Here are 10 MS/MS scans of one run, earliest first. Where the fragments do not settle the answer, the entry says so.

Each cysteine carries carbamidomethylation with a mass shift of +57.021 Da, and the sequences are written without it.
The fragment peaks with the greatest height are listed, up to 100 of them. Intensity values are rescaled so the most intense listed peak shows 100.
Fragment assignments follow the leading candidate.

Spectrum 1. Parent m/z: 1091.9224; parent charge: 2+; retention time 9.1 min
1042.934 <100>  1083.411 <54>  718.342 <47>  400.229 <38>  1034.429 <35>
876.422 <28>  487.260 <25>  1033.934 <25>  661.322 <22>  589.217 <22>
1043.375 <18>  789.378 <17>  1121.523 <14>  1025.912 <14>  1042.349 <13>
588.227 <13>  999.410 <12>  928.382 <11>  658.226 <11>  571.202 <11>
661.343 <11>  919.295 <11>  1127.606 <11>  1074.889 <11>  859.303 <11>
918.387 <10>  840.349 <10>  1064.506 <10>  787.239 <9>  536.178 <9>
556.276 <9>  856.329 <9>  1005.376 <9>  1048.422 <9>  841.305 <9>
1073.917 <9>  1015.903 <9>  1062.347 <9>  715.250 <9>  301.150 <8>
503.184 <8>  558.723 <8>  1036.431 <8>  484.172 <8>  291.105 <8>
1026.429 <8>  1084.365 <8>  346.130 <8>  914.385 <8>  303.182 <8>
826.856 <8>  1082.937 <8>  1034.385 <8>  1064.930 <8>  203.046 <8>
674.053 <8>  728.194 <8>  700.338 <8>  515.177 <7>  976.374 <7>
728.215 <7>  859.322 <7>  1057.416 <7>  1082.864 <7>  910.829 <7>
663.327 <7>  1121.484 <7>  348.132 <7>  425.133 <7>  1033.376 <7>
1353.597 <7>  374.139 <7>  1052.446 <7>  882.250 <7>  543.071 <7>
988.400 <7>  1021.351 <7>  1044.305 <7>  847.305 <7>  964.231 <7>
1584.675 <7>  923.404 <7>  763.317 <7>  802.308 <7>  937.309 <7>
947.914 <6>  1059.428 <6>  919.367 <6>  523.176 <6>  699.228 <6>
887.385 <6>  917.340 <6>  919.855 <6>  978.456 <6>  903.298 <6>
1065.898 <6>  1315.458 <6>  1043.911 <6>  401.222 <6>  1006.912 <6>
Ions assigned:
1042.934: parent-H3PO4(2+)
1083.411: parent-NH3(2+)
718.342: y8
400.229: y4
876.422: y10
487.260: y5
661.322: y7
589.217: b7-H3PO4
789.378: y9
1121.523: y13
999.410: y24-H3PO4(2+)
1064.506: y12
556.276: y6-H2O
1048.422: y24(2+)
1062.347: b12
346.130: b4
303.182: y3
826.856: y20-H3PO4(2+)
1082.937: parent-H2O(2+)
700.338: y8-H2O
976.374: y22(2+)
919.367: y21(2+)
ID: SSGNSSS(ph)SGSGSGSTSAGSSSPGAR
How sure: 0.25
Not ruled out: SSGNSS(ph)SSGSGSGSTSAGSSSPGAR 0.20; SSGNSSSSGS(ph)GSGSTSAGSSSPGAR 0.20; SSGNSSSSGSGS(ph)GSTSAGSSSPGAR 0.15
Measured neutral mass: 2181.830 Da

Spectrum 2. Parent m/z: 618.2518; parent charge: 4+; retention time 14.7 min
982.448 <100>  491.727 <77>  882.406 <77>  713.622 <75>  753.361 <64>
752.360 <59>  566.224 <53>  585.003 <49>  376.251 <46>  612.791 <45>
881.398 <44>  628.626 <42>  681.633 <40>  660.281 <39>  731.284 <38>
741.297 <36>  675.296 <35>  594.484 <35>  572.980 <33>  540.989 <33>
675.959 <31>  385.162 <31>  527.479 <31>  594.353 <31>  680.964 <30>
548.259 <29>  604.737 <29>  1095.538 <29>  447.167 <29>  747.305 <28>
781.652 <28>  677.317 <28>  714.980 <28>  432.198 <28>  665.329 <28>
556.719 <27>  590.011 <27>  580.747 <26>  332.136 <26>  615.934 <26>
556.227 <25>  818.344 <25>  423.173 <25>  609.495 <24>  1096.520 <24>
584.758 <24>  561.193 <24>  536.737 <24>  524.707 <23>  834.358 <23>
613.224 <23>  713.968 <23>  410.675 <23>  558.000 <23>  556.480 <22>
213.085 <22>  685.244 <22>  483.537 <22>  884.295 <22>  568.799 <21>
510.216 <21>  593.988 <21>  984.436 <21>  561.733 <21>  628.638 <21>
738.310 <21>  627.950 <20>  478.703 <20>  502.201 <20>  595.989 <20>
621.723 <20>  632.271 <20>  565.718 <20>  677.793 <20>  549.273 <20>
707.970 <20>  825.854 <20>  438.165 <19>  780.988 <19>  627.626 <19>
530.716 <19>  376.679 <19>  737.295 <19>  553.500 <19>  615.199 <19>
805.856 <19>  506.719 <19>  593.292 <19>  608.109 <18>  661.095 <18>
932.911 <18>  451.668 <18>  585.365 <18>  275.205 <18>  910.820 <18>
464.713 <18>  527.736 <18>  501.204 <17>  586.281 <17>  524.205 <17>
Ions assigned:
982.448: y8
491.727: y8(2+)
713.622: y17(3+)
752.360: y6
376.251: y3
612.791: y10(2+)
881.398: y7
660.281: y16(3+)
1095.538: y9
747.305: y18(3+)
677.317: y11(2+)
432.198: y7-H2O(2+)
665.329: y5
818.344: b7-H3PO4
561.193: b5-H3PO4
213.085: b2-H2O
510.216: b9-H3PO4(2+)
780.988: y19(3+)
376.679: y6(2+)
615.199: b10-NH3(2+)
275.205: y2
ID: ETTCS(ph)KESNEELTESCETKK
How sure: 0.35
Not ruled out: ETTCSKES(ph)NEELTESCETKK 0.30; ET(ph)TCSKESNEELTESCETKK 0.20; ETT(ph)CSKESNEELTESCETKK 0.15
Measured neutral mass: 2468.978 Da

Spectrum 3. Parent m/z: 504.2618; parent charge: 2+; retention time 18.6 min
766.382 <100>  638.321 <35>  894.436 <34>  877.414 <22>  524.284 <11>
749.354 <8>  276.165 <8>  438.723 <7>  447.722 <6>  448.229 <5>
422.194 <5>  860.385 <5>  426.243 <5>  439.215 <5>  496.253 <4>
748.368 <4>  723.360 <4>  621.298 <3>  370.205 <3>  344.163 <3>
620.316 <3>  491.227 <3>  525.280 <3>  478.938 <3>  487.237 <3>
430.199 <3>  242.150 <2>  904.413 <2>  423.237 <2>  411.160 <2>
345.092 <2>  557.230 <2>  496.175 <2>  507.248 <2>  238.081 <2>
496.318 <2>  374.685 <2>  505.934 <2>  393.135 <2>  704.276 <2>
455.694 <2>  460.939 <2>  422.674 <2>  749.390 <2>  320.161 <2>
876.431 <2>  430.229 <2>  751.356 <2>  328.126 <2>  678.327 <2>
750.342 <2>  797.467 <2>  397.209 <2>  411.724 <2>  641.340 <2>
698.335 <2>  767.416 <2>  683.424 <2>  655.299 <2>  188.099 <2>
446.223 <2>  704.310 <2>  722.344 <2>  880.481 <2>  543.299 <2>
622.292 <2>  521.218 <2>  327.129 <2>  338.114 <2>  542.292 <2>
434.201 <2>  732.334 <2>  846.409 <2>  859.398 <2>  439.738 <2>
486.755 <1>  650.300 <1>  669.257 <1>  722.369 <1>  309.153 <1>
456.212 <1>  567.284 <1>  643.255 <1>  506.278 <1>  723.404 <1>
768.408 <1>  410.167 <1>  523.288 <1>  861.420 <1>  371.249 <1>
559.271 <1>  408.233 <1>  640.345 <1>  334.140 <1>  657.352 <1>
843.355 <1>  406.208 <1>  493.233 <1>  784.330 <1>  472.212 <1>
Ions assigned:
766.382: y6
638.321: y5
894.436: y7
877.414: y7-NH3
524.284: y4
749.354: y6-NH3
276.165: y2
438.723: y7-H2O(2+)
447.722: y7(2+)
439.215: y7-NH3(2+)
748.368: y6-H2O
621.298: y5-NH3
370.205: b3
620.316: y5-H2O
242.150: b2
423.237: y3
507.248: y4-NH3
374.685: y6-H2O(2+)
876.431: y7-H2O
567.284: b5-H2O
506.278: y4-H2O
406.208: y3-NH3
472.212: internal QQNT
ID: IQQNTFTR
How sure: 0.95
Cleavages seen: 6 of 7 | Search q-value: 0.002 | Measured neutral mass: 1006.509 Da

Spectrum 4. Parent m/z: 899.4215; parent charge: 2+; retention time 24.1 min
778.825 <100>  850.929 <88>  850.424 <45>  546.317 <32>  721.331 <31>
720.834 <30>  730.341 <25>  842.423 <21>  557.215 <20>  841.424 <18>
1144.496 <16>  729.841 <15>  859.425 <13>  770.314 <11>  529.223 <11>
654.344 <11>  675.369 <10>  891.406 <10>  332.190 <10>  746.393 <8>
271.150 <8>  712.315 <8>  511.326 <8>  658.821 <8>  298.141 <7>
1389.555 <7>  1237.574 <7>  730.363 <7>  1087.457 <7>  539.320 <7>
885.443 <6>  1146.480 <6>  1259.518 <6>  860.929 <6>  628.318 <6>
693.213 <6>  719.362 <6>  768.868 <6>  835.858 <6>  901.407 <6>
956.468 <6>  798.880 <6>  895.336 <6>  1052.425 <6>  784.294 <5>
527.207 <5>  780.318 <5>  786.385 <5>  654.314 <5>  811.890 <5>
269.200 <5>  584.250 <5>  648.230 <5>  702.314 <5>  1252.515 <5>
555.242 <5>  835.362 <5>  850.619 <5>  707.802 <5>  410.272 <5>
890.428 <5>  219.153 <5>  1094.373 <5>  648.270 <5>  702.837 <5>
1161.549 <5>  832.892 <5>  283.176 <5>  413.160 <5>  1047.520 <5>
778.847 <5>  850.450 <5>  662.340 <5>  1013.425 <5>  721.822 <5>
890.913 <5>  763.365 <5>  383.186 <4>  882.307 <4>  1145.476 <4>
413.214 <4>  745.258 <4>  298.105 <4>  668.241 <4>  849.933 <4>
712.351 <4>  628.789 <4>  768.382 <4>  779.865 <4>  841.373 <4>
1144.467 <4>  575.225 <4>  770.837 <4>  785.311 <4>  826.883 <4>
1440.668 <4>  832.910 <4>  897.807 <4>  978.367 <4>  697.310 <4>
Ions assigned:
546.317: y5
1144.496: y11
675.369: y6
332.190: y3
746.393: y7
1087.457: y10
539.320: b5
410.272: b4
890.428: parent-NH3(2+)
849.933: parent-H3PO4(2+)
ID: KLPAENGS(ph)SSAETLNAK selected as M+1
How sure: 0.40
Measured neutral mass: 1796.828 Da (M+1 peak)

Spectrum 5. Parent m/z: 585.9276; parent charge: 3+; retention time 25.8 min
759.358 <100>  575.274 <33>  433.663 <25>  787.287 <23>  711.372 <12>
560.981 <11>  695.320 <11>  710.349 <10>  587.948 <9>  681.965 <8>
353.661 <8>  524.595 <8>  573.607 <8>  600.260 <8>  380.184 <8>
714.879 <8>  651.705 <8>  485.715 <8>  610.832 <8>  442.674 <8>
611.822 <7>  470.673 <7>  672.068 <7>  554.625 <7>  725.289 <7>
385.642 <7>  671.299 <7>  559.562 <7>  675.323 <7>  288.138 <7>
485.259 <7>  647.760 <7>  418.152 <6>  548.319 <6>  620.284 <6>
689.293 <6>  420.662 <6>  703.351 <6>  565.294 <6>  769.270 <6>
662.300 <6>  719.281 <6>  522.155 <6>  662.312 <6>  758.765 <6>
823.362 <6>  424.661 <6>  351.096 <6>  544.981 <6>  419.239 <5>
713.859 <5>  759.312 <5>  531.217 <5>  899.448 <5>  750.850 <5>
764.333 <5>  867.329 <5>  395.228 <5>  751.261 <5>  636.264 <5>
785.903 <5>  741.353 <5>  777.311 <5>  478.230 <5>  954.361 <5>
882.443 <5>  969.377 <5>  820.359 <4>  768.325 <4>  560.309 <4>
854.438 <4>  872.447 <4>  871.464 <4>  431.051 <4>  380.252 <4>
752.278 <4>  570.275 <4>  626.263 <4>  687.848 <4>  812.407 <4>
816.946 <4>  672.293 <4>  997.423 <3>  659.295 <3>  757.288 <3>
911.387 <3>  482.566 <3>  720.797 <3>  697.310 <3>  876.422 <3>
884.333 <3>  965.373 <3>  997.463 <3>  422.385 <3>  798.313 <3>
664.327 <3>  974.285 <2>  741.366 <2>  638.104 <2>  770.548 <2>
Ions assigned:
759.358: y7
575.274: y5
433.663: b8-H2O(2+)
787.287: b7
380.184: y7(2+)
442.674: b8(2+)
288.138: y5(2+)
485.259: y9(2+)
620.284: b6
769.270: b7-H2O
662.312: y6
899.448: b9-H3PO4
867.329: b8-NH3
395.228: internal PIPS
741.353: y7-H2O
478.230: y4
854.438: y8-H2O
872.447: y8
997.423: b9
884.333: b8
ID: TSSKESS(ph)PIPSPTSDR
How sure: 0.60
Not ruled out: TS(ph)SKESSPIPSPTSDR 0.10; TSS(ph)KESSPIPSPTSDR 0.10; TSSKES(ph)SPIPSPTSDR 0.10
Measured neutral mass: 1754.761 Da

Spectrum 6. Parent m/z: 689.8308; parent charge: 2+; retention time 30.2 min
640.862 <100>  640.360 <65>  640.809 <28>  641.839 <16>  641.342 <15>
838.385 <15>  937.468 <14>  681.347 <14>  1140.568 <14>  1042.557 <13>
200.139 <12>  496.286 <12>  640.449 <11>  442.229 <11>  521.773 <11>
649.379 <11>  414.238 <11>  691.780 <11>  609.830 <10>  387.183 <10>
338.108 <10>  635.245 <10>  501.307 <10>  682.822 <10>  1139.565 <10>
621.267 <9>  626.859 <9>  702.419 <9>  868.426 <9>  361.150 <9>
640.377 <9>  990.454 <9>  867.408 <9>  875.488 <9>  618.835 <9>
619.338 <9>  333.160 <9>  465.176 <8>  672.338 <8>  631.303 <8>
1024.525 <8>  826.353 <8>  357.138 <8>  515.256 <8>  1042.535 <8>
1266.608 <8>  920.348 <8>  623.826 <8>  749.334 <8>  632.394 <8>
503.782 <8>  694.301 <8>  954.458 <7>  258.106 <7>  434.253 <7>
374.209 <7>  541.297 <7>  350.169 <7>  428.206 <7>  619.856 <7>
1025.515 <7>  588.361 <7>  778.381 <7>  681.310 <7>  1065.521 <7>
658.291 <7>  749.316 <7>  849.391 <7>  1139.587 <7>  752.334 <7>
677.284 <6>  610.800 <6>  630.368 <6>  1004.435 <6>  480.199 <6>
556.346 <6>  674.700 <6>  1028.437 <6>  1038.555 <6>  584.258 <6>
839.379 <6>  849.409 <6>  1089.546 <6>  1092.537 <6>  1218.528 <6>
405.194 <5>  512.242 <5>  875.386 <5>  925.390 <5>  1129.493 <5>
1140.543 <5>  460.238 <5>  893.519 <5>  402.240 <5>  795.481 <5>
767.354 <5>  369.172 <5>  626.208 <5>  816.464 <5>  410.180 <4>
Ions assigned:
838.385: y7
937.468: y8
681.347: b7-H2O
442.229: b4
387.183: y3-H2O
541.297: b5
1065.521: y9
405.194: y3
767.354: y6
ID: IAEQVASFQEEK
How sure: 0.75
Measured neutral mass: 1377.647 Da

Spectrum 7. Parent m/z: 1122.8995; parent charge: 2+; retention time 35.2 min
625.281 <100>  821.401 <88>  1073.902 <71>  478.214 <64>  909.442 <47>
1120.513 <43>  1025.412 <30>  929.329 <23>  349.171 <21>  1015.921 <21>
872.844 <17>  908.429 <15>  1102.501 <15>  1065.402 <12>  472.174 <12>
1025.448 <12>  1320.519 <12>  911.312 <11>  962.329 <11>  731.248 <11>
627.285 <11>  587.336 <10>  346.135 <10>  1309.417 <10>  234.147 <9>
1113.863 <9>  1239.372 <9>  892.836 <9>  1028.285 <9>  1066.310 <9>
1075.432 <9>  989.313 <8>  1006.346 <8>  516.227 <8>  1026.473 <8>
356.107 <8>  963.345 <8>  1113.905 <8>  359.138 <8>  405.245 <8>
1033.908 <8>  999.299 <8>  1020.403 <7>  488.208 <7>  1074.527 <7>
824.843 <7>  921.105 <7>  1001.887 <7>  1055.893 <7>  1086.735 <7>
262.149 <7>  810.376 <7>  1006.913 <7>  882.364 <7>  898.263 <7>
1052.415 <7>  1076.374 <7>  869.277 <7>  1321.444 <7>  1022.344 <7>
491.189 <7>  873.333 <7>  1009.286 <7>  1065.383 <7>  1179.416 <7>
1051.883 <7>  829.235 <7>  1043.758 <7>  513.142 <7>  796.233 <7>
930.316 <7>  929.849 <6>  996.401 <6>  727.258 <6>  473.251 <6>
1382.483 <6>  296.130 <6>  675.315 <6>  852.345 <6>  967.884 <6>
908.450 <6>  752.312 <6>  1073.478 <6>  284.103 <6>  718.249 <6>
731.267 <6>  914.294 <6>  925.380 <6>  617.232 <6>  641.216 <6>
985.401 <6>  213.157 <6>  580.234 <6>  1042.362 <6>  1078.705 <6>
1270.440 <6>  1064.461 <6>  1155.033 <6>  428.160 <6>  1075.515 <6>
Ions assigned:
625.281: y5
821.401: y7
1073.902: parent-H3PO4(2+)
478.214: y4
1120.513: y10
349.171: y3
908.429: y8
1102.501: y10-H2O
472.174: b7-H3PO4
346.135: b5
234.147: y2
1239.372: b14-H3PO4
1001.887: y20-H3PO4(2+)
898.263: b11-H3PO4
829.235: b10
929.849: y18-H3PO4(2+)
1042.362: y20-NH3(2+)
ID: GSGSGGS(ph)GSDS(ph)EPDSPVFEDSK
How sure: 0.50
Not ruled out: GSGSGGSGS(ph)DS(ph)EPDSPVFEDSK 0.35; GSGSGGS(ph)GS(ph)DSEPDSPVFEDSK 0.05
Measured neutral mass: 2243.784 Da

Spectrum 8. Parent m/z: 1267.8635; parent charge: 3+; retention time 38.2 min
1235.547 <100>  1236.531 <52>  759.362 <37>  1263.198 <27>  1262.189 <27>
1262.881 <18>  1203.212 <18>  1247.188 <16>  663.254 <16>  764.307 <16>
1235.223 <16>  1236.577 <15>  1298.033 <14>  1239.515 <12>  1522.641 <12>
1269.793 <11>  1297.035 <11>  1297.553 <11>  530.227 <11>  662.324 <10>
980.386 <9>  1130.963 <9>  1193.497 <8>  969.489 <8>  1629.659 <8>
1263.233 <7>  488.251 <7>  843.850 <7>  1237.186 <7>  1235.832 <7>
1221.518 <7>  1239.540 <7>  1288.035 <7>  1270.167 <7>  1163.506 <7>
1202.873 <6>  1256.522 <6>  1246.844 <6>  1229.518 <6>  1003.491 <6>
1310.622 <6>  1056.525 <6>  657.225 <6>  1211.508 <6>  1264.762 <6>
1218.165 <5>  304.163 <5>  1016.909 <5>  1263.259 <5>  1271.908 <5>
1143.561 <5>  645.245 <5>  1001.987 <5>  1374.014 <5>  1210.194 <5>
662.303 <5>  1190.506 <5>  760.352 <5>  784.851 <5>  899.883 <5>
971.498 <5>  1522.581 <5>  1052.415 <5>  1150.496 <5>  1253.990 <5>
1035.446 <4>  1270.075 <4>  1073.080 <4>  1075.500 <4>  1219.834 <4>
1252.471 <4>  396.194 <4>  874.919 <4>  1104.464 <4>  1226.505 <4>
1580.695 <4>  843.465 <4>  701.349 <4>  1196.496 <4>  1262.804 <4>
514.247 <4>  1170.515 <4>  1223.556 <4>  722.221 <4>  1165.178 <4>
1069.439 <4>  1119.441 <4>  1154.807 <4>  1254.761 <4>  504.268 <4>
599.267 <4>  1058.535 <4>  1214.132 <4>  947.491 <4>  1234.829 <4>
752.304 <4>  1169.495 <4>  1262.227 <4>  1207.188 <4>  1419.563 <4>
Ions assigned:
759.362: y7
1262.189: parent-NH3(3+)
663.254: b6
764.307: b7
1235.223: parent-H3PO4(3+)
530.227: b5-H2O
980.386: b9
969.489: y9
1239.540: y22(2+)
1288.035: y23-NH3(2+)
1056.525: y10
1143.561: y11
645.245: b6-H2O
662.303: y6
599.267: b6-CH4SO
ID: M(ox)AETVDTSEMVNGATEQRTS(ph)S(ph)KESSPIPSPTSDR
How sure: 0.25
Not ruled out: M(ox)AETVDTSEMVNGATEQRT(ph)SS(ph)KESSPIPSPTSDR 0.10; M(ox)AETVDTSEMVNGAT(ph)EQRTSS(ph)KESSPIPSPTSDR 0.10; M(ox)AETVDTSEMVNGATEQRT(ph)S(ph)SKESSPIPSPTSDR 0.10
Measured neutral mass: 3800.569 Da

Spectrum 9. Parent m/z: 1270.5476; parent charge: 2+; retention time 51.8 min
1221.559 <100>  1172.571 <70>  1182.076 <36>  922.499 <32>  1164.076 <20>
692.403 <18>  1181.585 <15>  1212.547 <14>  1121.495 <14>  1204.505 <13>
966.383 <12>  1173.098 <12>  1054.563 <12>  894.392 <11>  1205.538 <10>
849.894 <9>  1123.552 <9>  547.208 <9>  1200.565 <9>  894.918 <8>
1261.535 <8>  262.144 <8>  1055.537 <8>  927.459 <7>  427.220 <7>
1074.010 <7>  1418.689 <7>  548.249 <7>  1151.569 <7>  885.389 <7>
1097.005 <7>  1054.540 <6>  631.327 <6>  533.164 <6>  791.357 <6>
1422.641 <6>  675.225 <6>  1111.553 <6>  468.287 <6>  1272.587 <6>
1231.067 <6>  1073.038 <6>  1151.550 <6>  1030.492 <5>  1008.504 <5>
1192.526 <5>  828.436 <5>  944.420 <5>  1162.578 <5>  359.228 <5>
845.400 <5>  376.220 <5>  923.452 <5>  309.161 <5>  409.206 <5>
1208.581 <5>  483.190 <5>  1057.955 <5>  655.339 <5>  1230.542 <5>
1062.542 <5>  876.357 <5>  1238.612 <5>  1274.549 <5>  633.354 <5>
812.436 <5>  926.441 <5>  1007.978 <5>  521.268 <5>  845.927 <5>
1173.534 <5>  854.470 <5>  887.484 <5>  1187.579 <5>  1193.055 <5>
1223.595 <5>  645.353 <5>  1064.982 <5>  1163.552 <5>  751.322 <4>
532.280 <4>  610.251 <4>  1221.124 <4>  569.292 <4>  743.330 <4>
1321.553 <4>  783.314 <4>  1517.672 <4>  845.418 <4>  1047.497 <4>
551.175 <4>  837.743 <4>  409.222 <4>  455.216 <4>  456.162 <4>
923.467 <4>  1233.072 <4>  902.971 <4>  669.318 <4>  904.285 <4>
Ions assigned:
1221.559: b10
922.499: y8
692.403: y6
1121.495: y19-H3PO4(2+)
1204.505: y10
1054.563: b9
894.392: y15-H3PO4(2+)
1261.535: parent-H2O(2+)
427.220: b4
409.206: b4-H2O
655.339: b6
1238.612: b11-H3PO4
926.441: b8
409.222: y3
455.216: internal PELD
ID: SLPELDRDKS(ph)DS(ph)DTEGLLFSR
How sure: 0.98
Cleavages seen: 9 of 20 | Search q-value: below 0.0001 | Measured neutral mass: 2539.081 Da

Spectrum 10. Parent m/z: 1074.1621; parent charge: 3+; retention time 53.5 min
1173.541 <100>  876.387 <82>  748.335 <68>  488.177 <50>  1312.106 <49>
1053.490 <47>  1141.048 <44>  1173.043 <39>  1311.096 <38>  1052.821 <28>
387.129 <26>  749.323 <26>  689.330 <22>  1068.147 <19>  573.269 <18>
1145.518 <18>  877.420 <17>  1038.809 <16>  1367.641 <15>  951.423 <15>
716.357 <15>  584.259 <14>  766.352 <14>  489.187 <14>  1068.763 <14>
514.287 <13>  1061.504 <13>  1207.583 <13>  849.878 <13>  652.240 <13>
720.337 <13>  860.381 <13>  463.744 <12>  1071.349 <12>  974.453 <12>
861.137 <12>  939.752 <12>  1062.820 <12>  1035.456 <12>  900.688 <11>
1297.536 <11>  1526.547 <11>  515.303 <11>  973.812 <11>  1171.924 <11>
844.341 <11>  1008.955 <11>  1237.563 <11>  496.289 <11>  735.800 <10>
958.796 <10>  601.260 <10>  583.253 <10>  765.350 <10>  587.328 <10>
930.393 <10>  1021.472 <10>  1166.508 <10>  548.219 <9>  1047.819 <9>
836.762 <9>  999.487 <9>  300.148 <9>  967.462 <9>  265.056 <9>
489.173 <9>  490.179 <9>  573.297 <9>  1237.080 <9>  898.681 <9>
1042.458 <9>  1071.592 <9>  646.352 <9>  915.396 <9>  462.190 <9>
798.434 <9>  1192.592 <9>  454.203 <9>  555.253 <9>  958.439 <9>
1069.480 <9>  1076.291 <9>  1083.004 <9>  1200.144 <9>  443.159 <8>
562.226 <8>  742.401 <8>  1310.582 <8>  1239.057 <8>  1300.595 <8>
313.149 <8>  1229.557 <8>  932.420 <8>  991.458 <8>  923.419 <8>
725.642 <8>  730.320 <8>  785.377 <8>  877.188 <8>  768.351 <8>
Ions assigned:
1173.541: y21(2+) iso1
876.387: b7
748.335: b6
488.177: b4
1173.043: y21(2+)
1052.821: parent-CH4SO(3+)
387.129: b3
1068.147: parent-H2O(3+)
573.269: a5
716.357: internal PETLFQ
720.337: a6
601.260: b5
583.253: b5-H2O
1166.508: b21-NH3(2+)
1237.080: y22(2+)
1042.458: b9-H2O
1310.582: y23(2+)
313.149: internal QPS
730.320: b6-H2O
ID: CPETLFQPSFIGM(ox)ESAGIHETTYNSIM(ox)K
How sure: 0.60
Measured neutral mass: 3219.464 Da

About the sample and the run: The sample originates from Homo sapiens. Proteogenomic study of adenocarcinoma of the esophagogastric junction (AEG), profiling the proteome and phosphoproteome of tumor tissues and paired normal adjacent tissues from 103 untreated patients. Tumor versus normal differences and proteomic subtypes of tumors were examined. Digestion enzyme: trypsin. Instrument = autoflex.